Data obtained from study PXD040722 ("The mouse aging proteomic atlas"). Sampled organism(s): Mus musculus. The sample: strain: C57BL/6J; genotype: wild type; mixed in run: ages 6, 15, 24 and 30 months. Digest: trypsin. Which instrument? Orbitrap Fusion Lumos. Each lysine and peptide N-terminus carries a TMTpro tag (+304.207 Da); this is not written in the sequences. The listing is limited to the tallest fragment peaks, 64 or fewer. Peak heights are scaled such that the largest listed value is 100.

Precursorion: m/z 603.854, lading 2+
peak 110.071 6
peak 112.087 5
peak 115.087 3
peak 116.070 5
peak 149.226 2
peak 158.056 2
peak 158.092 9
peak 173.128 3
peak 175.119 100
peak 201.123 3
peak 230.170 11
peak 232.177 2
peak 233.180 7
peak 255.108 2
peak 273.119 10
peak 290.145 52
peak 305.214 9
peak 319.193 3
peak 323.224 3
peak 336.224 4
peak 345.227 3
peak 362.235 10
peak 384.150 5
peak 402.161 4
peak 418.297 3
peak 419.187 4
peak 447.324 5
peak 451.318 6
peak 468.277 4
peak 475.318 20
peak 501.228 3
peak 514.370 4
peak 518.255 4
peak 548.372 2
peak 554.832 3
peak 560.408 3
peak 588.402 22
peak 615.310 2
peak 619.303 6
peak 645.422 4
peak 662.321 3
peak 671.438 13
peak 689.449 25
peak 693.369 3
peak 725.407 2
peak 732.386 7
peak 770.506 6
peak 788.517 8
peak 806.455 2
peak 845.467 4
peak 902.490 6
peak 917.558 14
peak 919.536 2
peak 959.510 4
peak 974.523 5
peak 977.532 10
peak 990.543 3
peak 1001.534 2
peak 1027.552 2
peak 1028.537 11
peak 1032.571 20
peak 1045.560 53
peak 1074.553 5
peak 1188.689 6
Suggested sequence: GLLTVEDR (very high, 99%)
Modifications: only the fixed ones | Bonds covered: 7 of 7 | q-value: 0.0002 | Source protein: Interferon-induced helicase C domain-containing protein 1 (Ifih1, Q8R5F7) | Protein positions: 142-149 | Taxon: Mus musculus | Measured neutral mass: 1205.693 Da | Order not fixed by the main ion series: none
Peaks accounted for: 112.087 is immonium R-NH3, 158.092 is y1-NH3, 173.128 is int. TV-CO, 175.119 is y1, 201.123 is int. TV, 273.119 is y2-NH3, 290.145 is y2, 305.214 is intact tag, 362.235 is b1, 402.161 is y3-NH3, 419.187 is y3, 447.324 is a2, 475.318 is b2, 501.228 is y4-NH3, 518.255 is y4, 560.408 is a3, 588.402 is b3, 619.303 is y5, 671.438 is b4-H2O, 689.449 is b4, 732.386 is y6, 770.506 is b5-H2O, 788.517 is b5, 845.467 is y7, 917.558 is b6